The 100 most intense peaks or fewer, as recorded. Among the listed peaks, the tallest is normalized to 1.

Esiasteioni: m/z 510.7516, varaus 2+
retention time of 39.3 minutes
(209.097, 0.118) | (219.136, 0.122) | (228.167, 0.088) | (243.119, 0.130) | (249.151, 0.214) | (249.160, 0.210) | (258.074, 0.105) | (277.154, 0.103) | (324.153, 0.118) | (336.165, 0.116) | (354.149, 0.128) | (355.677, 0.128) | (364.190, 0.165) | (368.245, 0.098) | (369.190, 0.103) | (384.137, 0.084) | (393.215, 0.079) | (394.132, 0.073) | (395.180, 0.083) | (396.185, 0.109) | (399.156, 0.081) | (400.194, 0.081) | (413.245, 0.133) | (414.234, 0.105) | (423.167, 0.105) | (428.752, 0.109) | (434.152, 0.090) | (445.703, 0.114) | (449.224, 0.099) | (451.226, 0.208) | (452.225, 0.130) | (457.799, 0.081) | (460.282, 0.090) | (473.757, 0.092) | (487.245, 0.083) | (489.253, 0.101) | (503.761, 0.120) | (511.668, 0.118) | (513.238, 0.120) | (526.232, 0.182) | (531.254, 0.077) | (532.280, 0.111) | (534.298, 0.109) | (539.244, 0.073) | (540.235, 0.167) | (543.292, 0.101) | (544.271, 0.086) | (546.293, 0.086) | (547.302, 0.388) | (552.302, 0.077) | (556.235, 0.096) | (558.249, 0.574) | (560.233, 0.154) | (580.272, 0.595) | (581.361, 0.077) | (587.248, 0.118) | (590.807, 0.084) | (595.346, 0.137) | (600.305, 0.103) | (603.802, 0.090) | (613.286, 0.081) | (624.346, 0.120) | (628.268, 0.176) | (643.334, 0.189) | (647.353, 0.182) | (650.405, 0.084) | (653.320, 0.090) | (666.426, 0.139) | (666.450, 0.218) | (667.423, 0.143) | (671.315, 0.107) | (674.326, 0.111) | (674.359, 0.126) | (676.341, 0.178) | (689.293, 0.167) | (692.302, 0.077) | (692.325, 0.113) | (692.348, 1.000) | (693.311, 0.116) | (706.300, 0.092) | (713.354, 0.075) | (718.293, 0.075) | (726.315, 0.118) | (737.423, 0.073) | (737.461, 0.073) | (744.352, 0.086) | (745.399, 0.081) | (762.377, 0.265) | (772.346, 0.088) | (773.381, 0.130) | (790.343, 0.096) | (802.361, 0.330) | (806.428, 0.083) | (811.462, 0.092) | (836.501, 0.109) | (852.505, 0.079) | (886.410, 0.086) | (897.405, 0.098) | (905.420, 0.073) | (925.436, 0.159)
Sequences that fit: unidentified

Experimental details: The sample comes from Caulobacter vibrioides NA1000. Sample conditions: strain: NA1000; medium: PYE. The digesting enzyme was trypsin. Instrument used: timsTOF Pro.